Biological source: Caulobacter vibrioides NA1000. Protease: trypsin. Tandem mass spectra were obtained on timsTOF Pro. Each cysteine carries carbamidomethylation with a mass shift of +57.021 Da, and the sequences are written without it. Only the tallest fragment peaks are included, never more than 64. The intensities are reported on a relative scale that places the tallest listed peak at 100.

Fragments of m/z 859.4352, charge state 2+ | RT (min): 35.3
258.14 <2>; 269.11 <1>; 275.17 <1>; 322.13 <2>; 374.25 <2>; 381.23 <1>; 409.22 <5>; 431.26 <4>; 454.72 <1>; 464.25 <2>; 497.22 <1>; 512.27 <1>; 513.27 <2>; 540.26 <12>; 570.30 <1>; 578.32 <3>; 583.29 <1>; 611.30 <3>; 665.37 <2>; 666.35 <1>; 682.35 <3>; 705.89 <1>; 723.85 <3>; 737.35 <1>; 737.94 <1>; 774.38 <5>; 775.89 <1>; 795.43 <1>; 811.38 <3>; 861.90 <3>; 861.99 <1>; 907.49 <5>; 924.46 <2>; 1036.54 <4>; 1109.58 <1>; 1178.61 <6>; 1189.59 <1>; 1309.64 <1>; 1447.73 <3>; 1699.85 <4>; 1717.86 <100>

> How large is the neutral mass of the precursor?
Result 1716.856 Da; calc: (m/z − 1.00728) × 2.

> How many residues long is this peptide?
Number of residues: 16.

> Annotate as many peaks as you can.
275.17 y2 | 374.25 y3 | 431.26 y4 | 578.32 y5 | 665.37 y6 | 907.49 y8 | 1036.54 y9 | 1178.61 y11 | 1309.64 y12 | 723.85 y13^2 | 774.38 y14^2 | 409.22 b4 | 540.26 b5 | 611.30 b6 | 682.35 b7 | 811.38 b8 | 924.46 b9 | 258.14 y2-17 | 381.23 a4 | 512.27 a5 | 1717.86 prec

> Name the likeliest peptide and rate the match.
AVTHMAAELESFGVQK (prob. 0.99)

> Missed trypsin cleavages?
Zero missed sites.